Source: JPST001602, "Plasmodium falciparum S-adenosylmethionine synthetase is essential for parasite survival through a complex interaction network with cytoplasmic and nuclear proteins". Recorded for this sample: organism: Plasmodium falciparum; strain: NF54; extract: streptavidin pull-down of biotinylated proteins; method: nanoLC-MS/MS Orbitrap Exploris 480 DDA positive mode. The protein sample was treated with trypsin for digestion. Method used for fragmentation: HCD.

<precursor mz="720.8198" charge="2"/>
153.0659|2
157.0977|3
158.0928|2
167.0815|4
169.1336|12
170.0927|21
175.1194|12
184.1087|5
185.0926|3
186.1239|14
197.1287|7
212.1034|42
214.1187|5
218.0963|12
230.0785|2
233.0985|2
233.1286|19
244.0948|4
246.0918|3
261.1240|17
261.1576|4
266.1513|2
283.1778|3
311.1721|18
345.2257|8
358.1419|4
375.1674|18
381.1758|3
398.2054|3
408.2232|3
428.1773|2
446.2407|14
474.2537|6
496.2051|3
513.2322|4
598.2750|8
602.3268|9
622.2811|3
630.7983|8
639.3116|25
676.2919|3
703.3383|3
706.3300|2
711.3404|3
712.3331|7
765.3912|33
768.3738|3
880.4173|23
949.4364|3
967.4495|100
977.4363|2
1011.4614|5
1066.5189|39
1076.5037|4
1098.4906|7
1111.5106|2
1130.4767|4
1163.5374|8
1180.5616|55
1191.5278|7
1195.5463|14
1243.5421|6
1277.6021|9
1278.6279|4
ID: NMPSNESC[Carbamidomethyl]LFNK
Estimated probability: 0.90
Runners-up: none close
Calculated monoisotopic mass: 1439.6173 Da; Error: +5.3 ppm; Bonds covered: 6 of 11; Stretches of unproven order: N1-M2, N5-E6, S7-L9, N11-K12
Fragment ions:
153.0659|2 (none)
157.0977|3 (none)
158.0928|2 (none)
167.0815|4 (none)
169.1336|12 (none)
170.0927|21 (none)
175.1194|12 (none)
184.1087|5 (none)
185.0926|3 (none)
186.1239|14 (none)
197.1287|7 (none)
212.1034|42 (none)
214.1187|5 (none)
218.0963|12 (a2)
230.0785|2 (none)
233.0985|2 (none)
233.1286|19 (none)
244.0948|4 (none)
246.0918|3 (b2)
261.1240|17 (none)
261.1576|4 (y2)
266.1513|2 (none)
283.1778|3 (none)
311.1721|18 (none)
345.2257|8 (none)
358.1419|4 (none)
375.1674|18 (none)
381.1758|3 (none)
398.2054|3 (none)
408.2232|3 (y3)
428.1773|2 (none)
446.2407|14 (none)
474.2537|6 (none)
496.2051|3 (none)
513.2322|4 (none)
598.2750|8 (y10^2)
602.3268|9 (none)
622.2811|3 (none)
630.7983|8 (none)
639.3116|25 (none)
676.2919|3 (none)
703.3383|3 (none)
706.3300|2 (none)
711.3404|3 (none)
712.3331|7 (none)
765.3912|33 (none)
768.3738|3 (y6)
880.4173|23 (none)
949.4364|3 (none)
967.4495|100 (none)
977.4363|2 (none)
1011.4614|5 (y8)
1066.5189|39 (none)
1076.5037|4 (none)
1098.4906|7 (y9)
1111.5106|2 (none)
1130.4767|4 (none)
1163.5374|8 (none)
1180.5616|55 (none)
1191.5278|7 (none)
1195.5463|14 (y10)
1243.5421|6 (none)
1277.6021|9 (none)
1278.6279|4 (none)
Another precursor seems to contribute: YPNVSDYQEAVR (2+), giving y1 175.12, b2 261.12, y3 345.23, b3 375.17, y5 602.33, b6 676.29, y6 765.39, y7 880.42, y8 967.45, y9 1066.52, y10 1180.56